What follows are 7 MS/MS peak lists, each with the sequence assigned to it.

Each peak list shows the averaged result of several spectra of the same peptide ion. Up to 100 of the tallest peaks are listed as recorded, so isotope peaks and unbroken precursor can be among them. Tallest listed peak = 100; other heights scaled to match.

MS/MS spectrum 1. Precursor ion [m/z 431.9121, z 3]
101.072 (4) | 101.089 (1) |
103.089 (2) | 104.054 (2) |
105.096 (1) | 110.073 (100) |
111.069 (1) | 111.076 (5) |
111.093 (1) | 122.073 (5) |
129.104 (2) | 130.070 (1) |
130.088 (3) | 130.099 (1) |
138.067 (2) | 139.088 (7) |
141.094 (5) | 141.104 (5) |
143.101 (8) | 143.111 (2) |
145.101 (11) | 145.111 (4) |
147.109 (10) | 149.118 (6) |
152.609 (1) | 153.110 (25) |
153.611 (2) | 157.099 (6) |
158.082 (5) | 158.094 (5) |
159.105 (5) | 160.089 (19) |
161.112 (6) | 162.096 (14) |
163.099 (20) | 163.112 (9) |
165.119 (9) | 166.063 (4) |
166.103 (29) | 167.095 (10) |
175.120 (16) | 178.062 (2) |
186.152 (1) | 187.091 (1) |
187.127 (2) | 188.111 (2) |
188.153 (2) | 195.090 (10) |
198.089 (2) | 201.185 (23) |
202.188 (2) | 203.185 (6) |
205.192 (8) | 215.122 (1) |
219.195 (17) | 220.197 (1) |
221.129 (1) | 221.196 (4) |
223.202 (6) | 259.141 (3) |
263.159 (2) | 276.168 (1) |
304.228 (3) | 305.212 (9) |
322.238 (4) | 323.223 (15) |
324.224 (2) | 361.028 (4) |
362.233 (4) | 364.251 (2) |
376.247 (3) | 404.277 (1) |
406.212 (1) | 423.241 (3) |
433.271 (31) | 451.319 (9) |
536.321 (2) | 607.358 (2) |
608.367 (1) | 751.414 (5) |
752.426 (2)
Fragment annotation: 175.12 = y(1), 276.17 = y(2), 423.24 = y(3), 536.32 = y(4), 607.36 = y(5), 751.41 = y(7), 158.09 = y(1)-NH3, 259.14 = y(2)-NH3, 406.21 = y(3)-NH3, 263.16 = b(2)-H2O²⁺, 110.07 = immonium H, 305.21 = intact tag, 111.08 = immonium H M+1, 608.37 = y(5) M+1, 752.43 = y(7) M+1
Best candidate: [iTRAQ8plex]-THGSALFTR 0.99
Modified residues: an iTRAQ 8-plex tag on the N-terminus | Calculated mass: 1292.7144 Da | Share of listed intensity explained: 27% | Protein: Polyribonucleotide nucleotidyltransferase (pnp, P05055)

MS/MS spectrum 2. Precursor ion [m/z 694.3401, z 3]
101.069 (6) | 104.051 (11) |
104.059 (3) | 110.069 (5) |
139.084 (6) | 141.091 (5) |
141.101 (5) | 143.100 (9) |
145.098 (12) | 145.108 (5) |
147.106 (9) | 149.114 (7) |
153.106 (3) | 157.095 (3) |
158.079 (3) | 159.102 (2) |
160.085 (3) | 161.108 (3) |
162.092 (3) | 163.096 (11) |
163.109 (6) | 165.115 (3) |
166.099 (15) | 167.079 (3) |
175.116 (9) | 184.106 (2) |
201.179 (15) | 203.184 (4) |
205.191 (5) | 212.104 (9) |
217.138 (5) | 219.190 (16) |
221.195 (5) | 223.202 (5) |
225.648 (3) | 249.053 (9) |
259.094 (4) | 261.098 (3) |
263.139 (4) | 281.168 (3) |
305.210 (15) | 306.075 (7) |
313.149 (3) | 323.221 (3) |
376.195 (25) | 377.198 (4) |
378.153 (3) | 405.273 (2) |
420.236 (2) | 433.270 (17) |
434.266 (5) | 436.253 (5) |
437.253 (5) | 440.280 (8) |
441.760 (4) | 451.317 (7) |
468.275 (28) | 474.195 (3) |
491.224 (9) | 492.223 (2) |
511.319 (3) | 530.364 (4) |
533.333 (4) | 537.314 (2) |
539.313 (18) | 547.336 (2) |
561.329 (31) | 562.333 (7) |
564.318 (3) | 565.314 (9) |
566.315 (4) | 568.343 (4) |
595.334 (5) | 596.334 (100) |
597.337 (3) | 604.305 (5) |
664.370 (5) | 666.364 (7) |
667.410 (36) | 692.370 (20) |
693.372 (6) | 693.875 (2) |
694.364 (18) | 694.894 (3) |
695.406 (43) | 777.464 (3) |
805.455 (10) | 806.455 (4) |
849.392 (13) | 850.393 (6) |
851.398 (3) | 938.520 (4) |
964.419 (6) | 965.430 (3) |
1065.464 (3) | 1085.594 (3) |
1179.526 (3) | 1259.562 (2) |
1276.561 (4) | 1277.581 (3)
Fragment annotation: 175.12 = y(1), 376.20 = y(3), 491.22 = y(4), 604.31 = y(5), 849.39 = y(8), 964.42 = y(9), 1065.46 = y(10), 1179.53 = y(11), 1276.56 = y(12), 433.27 = b(1), 561.33 = b(2), 692.37 = b(3), 805.46 = b(4), 474.20 = y(4)-NH3, 405.27 = a(1), 533.33 = a(2), 664.37 = a(3), 777.46 = a(4), 313.15 = int(PNT), 101.07 = immonium Q, 104.05 = immonium M, 305.21 = intact tag, 377.20 = y(3) M+1, 434.27 = b(1) M+1, 492.22 = y(4) M+1, 562.33 = b(2) M+1, 693.37 = b(3) M+1, 806.46 = b(4) M+1, 850.39 = y(8) M+1, 851.40 = y(8) M+2, 965.43 = y(9) M+1, 1277.58 = y(12) M+1
Best candidate: [iTRAQ8plex]-QQMLPNTN[Deamidated]GGMLN[Deamidated]SNR 0.98
Modified residues: an iTRAQ 8-plex tag on the N-terminus, deamidation on N8 and deamidation on N13 | Calculated mass: 2079.9984 Da | Share of listed intensity explained: 31% | Protein: Uncharacterized protein YhhA (yhhA, P0ADX7)

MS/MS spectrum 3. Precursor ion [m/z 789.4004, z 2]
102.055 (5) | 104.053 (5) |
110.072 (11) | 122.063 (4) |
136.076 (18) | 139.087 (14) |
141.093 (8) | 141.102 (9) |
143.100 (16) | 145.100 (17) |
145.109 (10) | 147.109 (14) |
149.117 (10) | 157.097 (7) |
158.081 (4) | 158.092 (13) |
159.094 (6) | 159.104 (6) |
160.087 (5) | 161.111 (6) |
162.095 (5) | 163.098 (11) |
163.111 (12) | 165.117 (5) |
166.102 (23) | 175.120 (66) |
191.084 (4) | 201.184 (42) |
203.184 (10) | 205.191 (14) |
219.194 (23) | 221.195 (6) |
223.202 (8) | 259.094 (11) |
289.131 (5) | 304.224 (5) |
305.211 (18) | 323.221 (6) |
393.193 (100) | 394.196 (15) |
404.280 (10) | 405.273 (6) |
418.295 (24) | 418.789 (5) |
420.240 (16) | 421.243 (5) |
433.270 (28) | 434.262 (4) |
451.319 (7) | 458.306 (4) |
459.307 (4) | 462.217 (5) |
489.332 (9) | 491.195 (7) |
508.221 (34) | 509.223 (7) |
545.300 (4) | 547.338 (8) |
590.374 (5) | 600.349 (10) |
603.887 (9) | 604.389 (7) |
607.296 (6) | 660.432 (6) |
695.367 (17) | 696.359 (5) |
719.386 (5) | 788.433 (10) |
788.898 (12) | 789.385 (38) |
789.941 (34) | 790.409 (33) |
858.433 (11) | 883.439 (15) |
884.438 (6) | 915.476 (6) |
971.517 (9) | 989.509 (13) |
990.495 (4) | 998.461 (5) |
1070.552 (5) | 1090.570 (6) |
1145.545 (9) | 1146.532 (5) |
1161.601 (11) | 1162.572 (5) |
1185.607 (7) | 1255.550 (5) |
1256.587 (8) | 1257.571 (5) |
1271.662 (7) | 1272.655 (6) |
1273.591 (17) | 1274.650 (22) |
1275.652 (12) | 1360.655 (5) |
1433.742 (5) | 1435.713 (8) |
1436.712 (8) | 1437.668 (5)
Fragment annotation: 175.12 = y(1), 393.19 = y(3), 508.22 = y(4), 607.30 = y(5), 883.44 = y(7), 998.46 = y(8), 1145.55 = y(9), 433.27 = b(1), 695.37 = b(3), 858.43 = b(4), 971.52 = b(5), 1185.61 = b(7), 158.09 = y(1)-NH3, 289.13 = y(2)-NH3, 491.20 = y(4)-NH3, 405.27 = a(1), 104.05 = immonium M, 136.08 = immonium Y, 305.21 = intact tag, 394.20 = y(3) M+1, 509.22 = y(4) M+1, 696.36 = b(3) M+1, 884.44 = y(7) M+1, 1146.53 = y(9) M+1
Best candidate: [iTRAQ8plex]-QFDYLVN[Deamidated]SMR 0.99
Modified residues: an iTRAQ 8-plex tag on the N-terminus and deamidation on N7 | Calculated mass: 1576.7862 Da | Share of listed intensity explained: 35% | Protein: RNA polymerase sigma factor RpoD (rpoD, P00579)

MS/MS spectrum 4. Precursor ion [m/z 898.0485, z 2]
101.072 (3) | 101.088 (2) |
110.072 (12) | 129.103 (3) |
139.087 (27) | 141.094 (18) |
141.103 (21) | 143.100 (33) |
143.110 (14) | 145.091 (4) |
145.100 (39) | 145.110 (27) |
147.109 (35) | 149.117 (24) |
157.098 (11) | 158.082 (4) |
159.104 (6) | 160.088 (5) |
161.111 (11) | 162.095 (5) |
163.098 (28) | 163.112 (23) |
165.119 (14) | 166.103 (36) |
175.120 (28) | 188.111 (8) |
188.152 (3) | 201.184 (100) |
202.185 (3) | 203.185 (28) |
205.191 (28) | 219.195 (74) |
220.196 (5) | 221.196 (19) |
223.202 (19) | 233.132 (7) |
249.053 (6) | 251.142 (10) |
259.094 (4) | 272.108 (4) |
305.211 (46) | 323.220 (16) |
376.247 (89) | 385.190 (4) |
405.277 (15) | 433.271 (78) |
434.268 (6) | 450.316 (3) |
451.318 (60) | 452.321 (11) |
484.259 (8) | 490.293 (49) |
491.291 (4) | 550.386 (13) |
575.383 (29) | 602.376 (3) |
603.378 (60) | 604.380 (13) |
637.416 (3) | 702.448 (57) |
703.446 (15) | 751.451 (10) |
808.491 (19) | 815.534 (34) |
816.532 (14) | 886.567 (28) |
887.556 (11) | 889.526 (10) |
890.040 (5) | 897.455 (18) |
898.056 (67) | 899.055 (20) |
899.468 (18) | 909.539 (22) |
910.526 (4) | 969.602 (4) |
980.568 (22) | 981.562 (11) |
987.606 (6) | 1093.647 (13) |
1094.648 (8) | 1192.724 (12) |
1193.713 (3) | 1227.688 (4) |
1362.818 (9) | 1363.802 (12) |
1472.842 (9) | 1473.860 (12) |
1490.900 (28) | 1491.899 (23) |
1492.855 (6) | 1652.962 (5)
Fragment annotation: 451.32 = y(1), 550.39 = y(2), 637.42 = y(3), 751.45 = y(5), 808.49 = y(6), 909.54 = y(7), 980.57 = y(8), 1093.65 = y(9), 1192.72 = y(10), 1362.82 = y(12), 433.27 = b(1), 490.29 = b(2), 603.38 = b(3), 702.45 = b(4), 815.53 = b(5), 886.57 = b(6), 987.61 = b(7), 969.60 = b(7)-H2O, 1227.69 = b(11)-H2O, 405.28 = a(1), 575.38 = a(3), 889.53 = precursor-NH3²⁺, 898.06 = precursor²⁺, 101.07 = immonium Q, 305.21 = intact tag, 434.27 = b(1) M+1, 452.32 = y(1) M+1, 491.29 = b(2) M+1, 604.38 = b(3) M+1, 703.45 = b(4) M+1, 816.53 = b(5) M+1, 887.56 = b(6) M+1, 890.04 = precursor-NH3²⁺ M+1, 981.56 = y(8) M+1, 1094.65 = y(9) M+1, 1193.71 = y(10) M+1, 1363.80 = y(12) M+1
Best candidate: [iTRAQ8plex]-QGIVLATGGGSVK[iTRAQ8plex] 0.99
Modified residues: an iTRAQ 8-plex tag on the N-terminus and an iTRAQ 8-plex tag on K13 | Calculated mass: 1794.0825 Da | Share of listed intensity explained: 44% | Protein: Shikimate kinase 1 (aroK, P0A6D7)

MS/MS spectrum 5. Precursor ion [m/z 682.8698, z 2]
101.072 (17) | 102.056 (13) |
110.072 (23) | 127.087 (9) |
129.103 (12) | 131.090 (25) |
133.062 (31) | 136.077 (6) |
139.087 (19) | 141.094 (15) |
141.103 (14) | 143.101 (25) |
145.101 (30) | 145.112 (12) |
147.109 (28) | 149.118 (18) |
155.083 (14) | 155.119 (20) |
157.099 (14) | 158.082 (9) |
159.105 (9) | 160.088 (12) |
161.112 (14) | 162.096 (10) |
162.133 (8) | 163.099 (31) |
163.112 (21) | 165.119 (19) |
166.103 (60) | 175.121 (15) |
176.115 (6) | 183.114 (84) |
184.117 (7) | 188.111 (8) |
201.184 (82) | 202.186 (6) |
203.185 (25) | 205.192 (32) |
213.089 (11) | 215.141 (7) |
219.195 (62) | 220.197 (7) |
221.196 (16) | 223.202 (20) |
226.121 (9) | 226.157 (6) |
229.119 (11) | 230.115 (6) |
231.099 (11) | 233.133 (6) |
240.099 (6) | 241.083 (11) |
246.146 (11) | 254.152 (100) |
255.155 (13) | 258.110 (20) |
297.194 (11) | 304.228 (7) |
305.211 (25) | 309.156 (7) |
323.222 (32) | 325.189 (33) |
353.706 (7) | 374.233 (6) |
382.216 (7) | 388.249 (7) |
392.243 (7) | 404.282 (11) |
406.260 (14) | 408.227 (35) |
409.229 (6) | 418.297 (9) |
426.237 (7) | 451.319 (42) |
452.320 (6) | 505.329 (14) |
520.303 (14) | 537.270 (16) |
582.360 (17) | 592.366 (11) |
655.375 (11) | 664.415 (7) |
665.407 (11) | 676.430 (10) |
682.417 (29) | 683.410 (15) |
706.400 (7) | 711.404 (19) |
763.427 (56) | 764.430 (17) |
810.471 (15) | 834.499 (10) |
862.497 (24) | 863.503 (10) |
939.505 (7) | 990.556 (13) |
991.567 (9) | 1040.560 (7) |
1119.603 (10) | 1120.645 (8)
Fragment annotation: 133.06 = y(1), 246.15 = y(2), 406.26 = b(1), 505.33 = b(2), 592.37 = b(3), 706.40 = b(5), 763.43 = b(6), 862.50 = b(7), 990.56 = b(8), 1119.60 = b(9), 229.12 = y(2)-NH3, 834.50 = a(7), 101.07 = immonium Q, 102.06 = immonium E, 305.21 = intact tag, 764.43 = b(6) M+1, 863.50 = b(7) M+1, 991.57 = b(8) M+1
Best candidate: [iTRAQ8plex]-TVSGGGVQELN 0.90
Modified residues: an iTRAQ 8-plex tag on the N-terminus | Calculated mass: 1363.7250 Da | Share of listed intensity explained: 17% | Protein: 7alpha-hydroxysteroid dehydrogenase (hdhA, P0AET8)

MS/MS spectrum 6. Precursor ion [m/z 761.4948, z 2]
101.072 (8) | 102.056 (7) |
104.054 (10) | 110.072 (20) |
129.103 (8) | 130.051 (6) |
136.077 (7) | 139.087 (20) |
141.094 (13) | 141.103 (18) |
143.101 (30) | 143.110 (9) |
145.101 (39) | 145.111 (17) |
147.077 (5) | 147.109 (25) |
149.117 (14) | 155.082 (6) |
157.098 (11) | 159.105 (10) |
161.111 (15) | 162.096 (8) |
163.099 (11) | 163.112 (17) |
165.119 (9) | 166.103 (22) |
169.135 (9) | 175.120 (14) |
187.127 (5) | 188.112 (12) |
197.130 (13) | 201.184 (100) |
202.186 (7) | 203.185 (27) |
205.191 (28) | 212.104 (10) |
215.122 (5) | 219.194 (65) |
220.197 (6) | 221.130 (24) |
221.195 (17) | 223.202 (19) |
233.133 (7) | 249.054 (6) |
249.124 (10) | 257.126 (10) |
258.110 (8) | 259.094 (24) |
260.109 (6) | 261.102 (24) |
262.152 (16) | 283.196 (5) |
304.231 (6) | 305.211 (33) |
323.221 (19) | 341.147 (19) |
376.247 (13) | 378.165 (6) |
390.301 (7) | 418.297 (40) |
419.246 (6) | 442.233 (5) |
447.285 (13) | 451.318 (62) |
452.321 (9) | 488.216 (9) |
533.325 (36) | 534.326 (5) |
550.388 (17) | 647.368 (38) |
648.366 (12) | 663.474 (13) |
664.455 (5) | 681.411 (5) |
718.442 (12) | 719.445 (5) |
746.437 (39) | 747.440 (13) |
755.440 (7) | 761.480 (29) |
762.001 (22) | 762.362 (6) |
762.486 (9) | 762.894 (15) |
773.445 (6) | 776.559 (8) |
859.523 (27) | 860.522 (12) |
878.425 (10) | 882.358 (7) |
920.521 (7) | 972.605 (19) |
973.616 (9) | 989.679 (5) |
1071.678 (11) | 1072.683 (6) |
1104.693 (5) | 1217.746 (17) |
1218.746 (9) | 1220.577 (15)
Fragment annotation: 451.32 = y(1), 550.39 = y(2), 663.47 = y(3), 776.56 = y(4), 989.68 = y(6), 1104.69 = y(7), 418.30 = b(1), 533.33 = b(2), 647.37 = b(3), 746.44 = b(4), 859.52 = b(5), 972.61 = b(6), 1071.68 = b(7), 390.30 = a(1), 718.44 = a(4), 442.23 = int(DNVI), 305.21 = intact tag, 452.32 = y(1) M+1, 534.33 = b(2) M+1, 648.37 = b(3) M+1, 719.45 = a(4) M+1, 747.44 = b(4) M+1, 860.52 = b(5) M+1, 973.62 = b(6) M+1, 1072.68 = b(7) M+1
Best candidate: [iTRAQ8plex]-LDNVILVK[iTRAQ8plex] 0.99
Modified residues: an iTRAQ 8-plex tag on the N-terminus and an iTRAQ 8-plex tag on K8 | Calculated mass: 1520.9751 Da | Share of listed intensity explained: 29% | Protein: L-threonine dehydratase biosynthetic IlvA (ilvA, P04968)

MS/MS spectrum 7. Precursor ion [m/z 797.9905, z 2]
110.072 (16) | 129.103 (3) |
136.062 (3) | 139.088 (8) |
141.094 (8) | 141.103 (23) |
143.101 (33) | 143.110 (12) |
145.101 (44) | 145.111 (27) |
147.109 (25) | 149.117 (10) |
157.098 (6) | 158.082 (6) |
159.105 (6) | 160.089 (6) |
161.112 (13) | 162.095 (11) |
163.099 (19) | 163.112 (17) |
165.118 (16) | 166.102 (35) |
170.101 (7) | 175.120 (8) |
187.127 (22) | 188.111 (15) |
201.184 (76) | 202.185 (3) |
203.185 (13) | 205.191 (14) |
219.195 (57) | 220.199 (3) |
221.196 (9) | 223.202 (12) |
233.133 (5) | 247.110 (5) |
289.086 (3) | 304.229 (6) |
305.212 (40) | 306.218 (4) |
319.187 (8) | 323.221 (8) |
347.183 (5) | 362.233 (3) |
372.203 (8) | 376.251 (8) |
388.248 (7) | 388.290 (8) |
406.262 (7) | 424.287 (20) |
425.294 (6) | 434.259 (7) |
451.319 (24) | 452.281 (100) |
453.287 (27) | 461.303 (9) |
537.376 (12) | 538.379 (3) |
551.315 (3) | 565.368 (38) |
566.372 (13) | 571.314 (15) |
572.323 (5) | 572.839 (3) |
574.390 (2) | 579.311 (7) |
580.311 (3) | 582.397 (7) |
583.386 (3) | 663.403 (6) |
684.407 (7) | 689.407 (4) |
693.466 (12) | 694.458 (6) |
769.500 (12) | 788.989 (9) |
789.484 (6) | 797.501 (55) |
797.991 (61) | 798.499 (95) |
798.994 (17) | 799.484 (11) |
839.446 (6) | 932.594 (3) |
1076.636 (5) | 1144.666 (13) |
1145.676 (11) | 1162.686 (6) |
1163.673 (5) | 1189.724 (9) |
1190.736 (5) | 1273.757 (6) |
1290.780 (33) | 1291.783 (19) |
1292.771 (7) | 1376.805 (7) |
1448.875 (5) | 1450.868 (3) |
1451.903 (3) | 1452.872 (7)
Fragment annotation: 451.32 = y(1), 1076.64 = y(7), 1189.72 = y(8), 406.26 = b(1), 663.40 = b(4), 932.59 = b(6), 1144.67 = b(8), 572.84 = b(8)²⁺, 788.99 = precursor-H2O²⁺, 797.99 = precursor²⁺, 305.21 = intact tag, 306.22 = intact tag M+1, 789.48 = precursor-H2O²⁺ M+1, 798.50 = precursor²⁺ M+1, 798.99 = precursor²⁺ M+2, 799.48 = precursor²⁺ M+3, 1145.68 = b(8) M+1, 1190.74 = y(8) M+1
Best candidate: [iTRAQ8plex]-TLGSLRPDK[iTRAQ8plex] 0.90
Modified residues: an iTRAQ 8-plex tag on the N-terminus and an iTRAQ 8-plex tag on K9 | Calculated mass: 1593.9664 Da | Share of listed intensity explained: 22% | Protein: Bifunctional (p)ppGpp synthase/hydrolase SpoT (spoT, P0AG24)

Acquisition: organism=Escherichia coli. The peptide ions were fragmented by HCD.